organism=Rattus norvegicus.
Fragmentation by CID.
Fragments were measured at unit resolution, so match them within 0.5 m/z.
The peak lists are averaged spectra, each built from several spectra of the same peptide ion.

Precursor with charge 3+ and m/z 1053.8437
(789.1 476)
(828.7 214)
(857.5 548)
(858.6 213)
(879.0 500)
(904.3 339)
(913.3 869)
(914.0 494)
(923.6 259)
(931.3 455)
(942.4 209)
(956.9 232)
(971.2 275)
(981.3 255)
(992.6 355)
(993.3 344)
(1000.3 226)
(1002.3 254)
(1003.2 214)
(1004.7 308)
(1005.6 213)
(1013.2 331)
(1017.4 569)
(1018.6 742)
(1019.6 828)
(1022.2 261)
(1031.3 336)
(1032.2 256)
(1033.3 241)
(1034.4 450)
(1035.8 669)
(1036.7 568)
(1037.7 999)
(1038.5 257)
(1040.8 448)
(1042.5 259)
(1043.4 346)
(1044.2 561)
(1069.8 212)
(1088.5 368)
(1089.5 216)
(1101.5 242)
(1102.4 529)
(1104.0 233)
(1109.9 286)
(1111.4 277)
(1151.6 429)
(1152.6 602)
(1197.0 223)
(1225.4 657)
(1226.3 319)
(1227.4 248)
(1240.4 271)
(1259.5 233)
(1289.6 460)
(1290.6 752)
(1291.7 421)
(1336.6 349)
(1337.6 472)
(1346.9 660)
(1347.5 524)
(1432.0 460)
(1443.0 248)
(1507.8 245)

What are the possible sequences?
IAIGLLEFVEDVFHGPYGNFLM[+15.9949]C[+57.0215]DTSAK - near certain

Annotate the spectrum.
1346.9	y23++
1225.4	y21++
857.5	b8 or y15++
1102.4	y19++
789.1	y14++
1432.0	y25++
931.3	y16++
1088.5	y9
992.6	y26+++
1109.9	b20++
1240.4	b22++
1259.5	y11
1089.5	y9 13C

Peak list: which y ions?
y9, y11, y14, y16, y19, y21, y23, y25 and y26.